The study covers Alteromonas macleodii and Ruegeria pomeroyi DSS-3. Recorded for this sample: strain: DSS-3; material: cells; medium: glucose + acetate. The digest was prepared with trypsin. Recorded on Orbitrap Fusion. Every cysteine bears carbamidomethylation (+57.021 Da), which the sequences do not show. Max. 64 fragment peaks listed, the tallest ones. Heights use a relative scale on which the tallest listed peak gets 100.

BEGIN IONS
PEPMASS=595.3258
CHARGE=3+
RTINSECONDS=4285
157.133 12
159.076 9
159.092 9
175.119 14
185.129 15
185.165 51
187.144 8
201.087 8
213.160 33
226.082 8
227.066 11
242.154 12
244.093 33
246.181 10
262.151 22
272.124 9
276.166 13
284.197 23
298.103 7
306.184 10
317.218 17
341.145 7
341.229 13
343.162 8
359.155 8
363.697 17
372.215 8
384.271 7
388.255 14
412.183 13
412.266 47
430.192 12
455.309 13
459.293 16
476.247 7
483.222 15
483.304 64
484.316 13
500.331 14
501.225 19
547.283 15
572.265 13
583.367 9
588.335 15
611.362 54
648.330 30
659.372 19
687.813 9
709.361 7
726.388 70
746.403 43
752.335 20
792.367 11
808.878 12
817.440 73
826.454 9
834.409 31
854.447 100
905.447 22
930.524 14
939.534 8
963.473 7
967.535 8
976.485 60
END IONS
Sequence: RLAAAQDQIASAEAAAVK (near certain, 99%)
Modified residues: none
Molecular formula: C75H130N24O26
Precursor error: -1.8 ppm
Backbone bonds with an ion: 14 of 17
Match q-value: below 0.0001
Source protein: ATP synthase subunit b (atpF, Q5LNH2)
Position in protein: 130-147
Observed mass: 1782.956 Da
Order not fixed by the main ion series: R1-A3, V17-K18
What each peak is: {"LA-CO internal": 157.13, "AS internal": 159.08, "LA internal": 185.13, "AE internal": 201.09, "b5²⁺": 242.15, "QD internal": 244.09, "y2": 246.18, "AEA internal": 272.12, "b6²⁺": 306.18, "y3": 317.22, "b3": 341.23, "AEAA internal": 343.16, "ASAE internal": 359.16, "b7²⁺": 363.70, "a4": 384.27, "y4": 388.26, "b4": 412.27, "a5": 455.31, "y5": 459.29, "b5": 483.30, "a6": 583.37, "y6": 588.34, "b6": 611.36, "y7": 659.37, "b7-NH3": 709.36, "b7": 726.39, "y8": 746.40, "y9": 817.44, "a8": 826.45, "b8": 854.45, "y10": 930.52, "a9": 939.53, "b9": 967.54}